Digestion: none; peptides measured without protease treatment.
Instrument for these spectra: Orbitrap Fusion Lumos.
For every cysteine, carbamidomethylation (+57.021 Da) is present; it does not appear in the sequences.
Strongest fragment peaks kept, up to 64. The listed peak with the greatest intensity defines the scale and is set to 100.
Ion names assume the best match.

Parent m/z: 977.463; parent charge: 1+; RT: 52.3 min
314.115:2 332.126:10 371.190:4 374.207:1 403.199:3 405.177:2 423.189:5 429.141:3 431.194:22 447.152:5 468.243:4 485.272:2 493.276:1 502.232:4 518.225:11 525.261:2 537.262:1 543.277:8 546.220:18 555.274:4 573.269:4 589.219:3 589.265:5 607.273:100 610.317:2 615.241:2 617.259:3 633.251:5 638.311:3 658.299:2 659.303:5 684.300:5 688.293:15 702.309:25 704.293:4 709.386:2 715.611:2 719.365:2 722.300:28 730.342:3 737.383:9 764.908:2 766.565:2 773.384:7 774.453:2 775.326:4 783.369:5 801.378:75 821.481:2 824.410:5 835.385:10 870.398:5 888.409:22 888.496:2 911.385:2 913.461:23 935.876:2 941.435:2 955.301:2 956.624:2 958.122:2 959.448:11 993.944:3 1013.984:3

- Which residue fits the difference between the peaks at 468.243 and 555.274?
  Difference 87.031, in line with serine (S) (residue mass 87.032).

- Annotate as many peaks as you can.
  internal-PSM(ox)-H2O 314.12, internal-PSM(ox) 332.13, b4 371.19, y4-H2O 405.18, y4 423.19, internal-PSM(ox)V 431.19, internal-DPSM(ox) 447.15, b5 468.24, internal-PSM(ox)VS 518.23, b6-H2O 537.26, y6-CH4SO 543.28, b6 555.27, y6-H2O 589.27, y6 607.27, b7-CH4SO 638.31, y7-CH4SO 658.30, b7-H2O 684.30, b7 702.31, y7-H2O 704.29, y7 722.30, b8-CH4SO 737.38, a8 773.38, b8-H2O 783.37, b8 801.38, b9-CH4SO 824.41, y8 835.39, b9-H2O 870.40, b9 888.41, p-CH4SO 913.46, p-H2O 959.45

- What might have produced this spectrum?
  AAIDPSM(ox)VSA
How sure: secure

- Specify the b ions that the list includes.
  b4, b5, b6, b7, b8 and b9.

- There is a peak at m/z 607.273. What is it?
  It is y6 at m/z 607.273: the last 6 residues (PSMVSA), charge 1+.